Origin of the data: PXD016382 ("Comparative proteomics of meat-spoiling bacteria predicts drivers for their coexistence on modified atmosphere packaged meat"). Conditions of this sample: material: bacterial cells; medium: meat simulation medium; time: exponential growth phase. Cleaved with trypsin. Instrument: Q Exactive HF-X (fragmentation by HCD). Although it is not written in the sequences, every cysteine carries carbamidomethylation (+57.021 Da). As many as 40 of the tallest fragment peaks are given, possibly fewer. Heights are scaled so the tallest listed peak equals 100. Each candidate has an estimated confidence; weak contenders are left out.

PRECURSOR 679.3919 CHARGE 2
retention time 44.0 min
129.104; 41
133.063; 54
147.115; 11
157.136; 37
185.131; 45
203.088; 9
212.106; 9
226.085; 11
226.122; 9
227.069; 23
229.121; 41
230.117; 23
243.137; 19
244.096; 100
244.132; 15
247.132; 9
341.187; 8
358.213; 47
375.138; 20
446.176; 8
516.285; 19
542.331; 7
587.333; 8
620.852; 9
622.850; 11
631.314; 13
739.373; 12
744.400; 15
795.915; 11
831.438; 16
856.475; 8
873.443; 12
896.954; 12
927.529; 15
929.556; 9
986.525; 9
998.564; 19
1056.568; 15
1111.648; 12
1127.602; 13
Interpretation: IAADKEKELLEV - 90%
Molecular formula: C60H104N14O21; Error: +14.1 ppm; Intensity explained: 24%; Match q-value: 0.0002; Order not fixed by the main ion series: A3-L9
Fragment ions:
- 157.136: a2
- 185.131: b2
- 229.121: y2-18
- 247.132: y2
- 587.333: y10^2+
- 620.852: b11^2+
- 622.850: y11^2+
- 998.564: b9
- 1111.648: b10
Likely interfering peptide: DQMAIDKTM[Oxidation]IELDGTPNK (3+, m/z 679.34): y1 147.115, b2 244.096, y3 358.213, b3 375.138, b4 446.176, y5 516.285, y6 631.314, y7 744.400, y8 873.443, y9 986.525